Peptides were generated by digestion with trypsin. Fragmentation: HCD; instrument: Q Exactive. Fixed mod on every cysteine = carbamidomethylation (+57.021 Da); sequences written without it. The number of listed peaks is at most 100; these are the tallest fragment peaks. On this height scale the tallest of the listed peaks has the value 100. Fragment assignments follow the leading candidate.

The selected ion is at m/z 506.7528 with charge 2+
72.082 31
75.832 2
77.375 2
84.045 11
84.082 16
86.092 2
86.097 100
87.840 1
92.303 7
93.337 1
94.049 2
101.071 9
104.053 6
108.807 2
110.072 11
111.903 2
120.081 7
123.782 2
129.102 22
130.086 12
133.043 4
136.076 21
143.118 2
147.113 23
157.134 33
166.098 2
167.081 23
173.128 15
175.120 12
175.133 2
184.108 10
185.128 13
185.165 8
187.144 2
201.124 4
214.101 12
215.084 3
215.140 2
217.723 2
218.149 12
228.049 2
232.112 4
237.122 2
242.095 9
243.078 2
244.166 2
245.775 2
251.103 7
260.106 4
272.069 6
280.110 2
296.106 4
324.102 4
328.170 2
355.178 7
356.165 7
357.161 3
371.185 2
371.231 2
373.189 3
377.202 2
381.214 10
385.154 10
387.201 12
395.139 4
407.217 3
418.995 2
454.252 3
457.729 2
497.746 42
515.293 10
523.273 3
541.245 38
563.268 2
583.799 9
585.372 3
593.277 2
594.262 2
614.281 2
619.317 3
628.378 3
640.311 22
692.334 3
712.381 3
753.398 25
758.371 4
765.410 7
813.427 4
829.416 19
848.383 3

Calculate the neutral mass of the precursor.
Computed: 1011.491 Da. Method: (m/z − 1.00728) × 2.

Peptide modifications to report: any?
Modifications to report: none.

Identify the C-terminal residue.
Lysine (K)

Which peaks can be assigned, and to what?
147.113 = y1 | 218.149 = y2 | 381.214 = y3 | 541.245 = y4 | 640.311 = y5 | 753.398 = y6 | 377.202 = y6++ | 260.106 = b2 | 373.189 = b3 | 129.102 = y1-H2O | 130.086 = y1-NH3 | 201.124 = y2-NH3 | 242.095 = b2-H2O | 243.078 = b2-NH3 | 355.178 = b3-H2O | 356.165 = b3-NH3 | 454.252 = b4-H2O | 614.281 = b5-H2O | 848.383 = b7-H2O | 101.071 = a1 | 232.112 = a2 | 497.746 = precursor-H2O++ | 296.106 = int. CY-CO | 324.102 = int. CY | 395.139 = int. CYA | 72.082 = Imm-V | 84.045 = Imm-Q-NH3 | 84.082 = Imm-K-NH3 | 86.097 = Imm-L/I | 104.053 = Imm-M | 133.043 = Imm-C(cam) | 136.076 = Imm-Y

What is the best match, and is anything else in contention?
QMLVCYAK
Conf.: 0.99